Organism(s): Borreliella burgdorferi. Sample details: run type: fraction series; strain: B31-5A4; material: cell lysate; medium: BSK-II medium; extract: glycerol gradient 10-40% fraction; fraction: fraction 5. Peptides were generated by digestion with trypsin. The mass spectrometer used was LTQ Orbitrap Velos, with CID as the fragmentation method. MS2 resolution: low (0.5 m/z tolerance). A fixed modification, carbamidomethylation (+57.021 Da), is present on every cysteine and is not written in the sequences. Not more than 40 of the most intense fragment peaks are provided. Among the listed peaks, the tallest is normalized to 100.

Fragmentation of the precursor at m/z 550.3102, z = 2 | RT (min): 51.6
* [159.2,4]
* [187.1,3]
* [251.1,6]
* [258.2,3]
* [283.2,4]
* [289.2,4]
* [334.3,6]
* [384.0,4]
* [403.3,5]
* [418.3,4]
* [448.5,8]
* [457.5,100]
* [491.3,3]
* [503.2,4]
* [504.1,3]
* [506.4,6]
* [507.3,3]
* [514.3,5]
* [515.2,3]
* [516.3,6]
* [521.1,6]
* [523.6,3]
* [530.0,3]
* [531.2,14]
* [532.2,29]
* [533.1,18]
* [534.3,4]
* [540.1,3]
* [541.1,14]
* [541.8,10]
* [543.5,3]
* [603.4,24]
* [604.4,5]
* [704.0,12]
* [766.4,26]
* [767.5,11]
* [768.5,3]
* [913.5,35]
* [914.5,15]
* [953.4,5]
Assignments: 403.3 (y3 +KQK) | 516.3 (y4 +I) | 603.4 (y5 +S) | 766.4 (y6 +Y) | 913.5 (y7 +F) | 457.5 (y7^2+) | 187.1 (b2 +SV) | 334.3 (b3 +F) | 953.4 (b8) | 258.2 (y2-NH3) | 448.5 (y7-H2O^2+) | 159.2 (a2) | 541.1 (precursor-H2O^2+) | 604.4 (y5 isotope) | 767.5 (y6 isotope) | 914.5 (y7 isotope)
Top candidate: SVFYSIKQK
Estimated confidence: 0.99
Close rivals: none
Calculated monoisotopic mass: 1098.6073 Da
Precursor error: -1.4 ppm
Bond coverage: 6 of 8
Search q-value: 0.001
From protein: Enolase (eno, O51312)
Neutral mass: 1098.606 Da
Order not shown by the fragments: S1-V2, K7-Q8